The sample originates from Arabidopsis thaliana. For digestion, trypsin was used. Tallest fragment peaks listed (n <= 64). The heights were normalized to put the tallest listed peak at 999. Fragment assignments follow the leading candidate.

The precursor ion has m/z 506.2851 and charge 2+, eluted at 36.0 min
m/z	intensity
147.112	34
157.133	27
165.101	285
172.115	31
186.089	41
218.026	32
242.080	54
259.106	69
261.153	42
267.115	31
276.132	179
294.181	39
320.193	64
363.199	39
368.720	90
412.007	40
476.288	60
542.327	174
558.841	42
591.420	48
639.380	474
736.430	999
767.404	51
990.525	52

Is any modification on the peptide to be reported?
No.

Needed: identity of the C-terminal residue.
Lysine [K].

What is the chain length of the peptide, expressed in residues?
9 residues.

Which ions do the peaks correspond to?
147.112	y1
261.153	y2
542.327	y5
639.380	y6
320.193	y6²⁺
736.430	y7
368.720	y7²⁺
276.132	b2
259.106	b2-NH3
363.199	internal PPPA

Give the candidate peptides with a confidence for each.
FQPPPAINK
Chance of being right: 0.99

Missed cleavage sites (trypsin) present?
Missed cleavages: none.